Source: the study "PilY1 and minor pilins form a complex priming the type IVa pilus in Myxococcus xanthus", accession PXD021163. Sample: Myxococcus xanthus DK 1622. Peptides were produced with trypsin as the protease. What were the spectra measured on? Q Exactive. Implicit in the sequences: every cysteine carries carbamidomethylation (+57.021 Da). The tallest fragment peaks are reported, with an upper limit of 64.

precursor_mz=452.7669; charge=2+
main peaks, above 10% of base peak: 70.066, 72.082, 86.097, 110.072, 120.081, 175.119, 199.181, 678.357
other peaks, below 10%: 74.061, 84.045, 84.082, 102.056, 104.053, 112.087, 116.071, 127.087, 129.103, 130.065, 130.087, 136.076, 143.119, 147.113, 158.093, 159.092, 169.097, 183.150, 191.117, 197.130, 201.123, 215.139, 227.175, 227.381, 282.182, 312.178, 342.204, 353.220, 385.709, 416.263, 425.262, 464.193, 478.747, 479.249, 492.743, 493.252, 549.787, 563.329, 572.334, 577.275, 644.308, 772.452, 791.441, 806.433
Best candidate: LLDFGIAR
Confidence in the match: highly likely
Modifications: none
Residues the ladder does not order: G5-A7
What each peak is: 86.097 is imm L/I, 199.181 is a2, 120.081 is imm F, 678.357 is y6, 175.119 is y1, 563.329 is y5, 227.175 is b2, 416.263 is y4, 158.093 is y1-NH3, 791.441 is y7, 112.087 is imm R-NH3, 342.204 is b3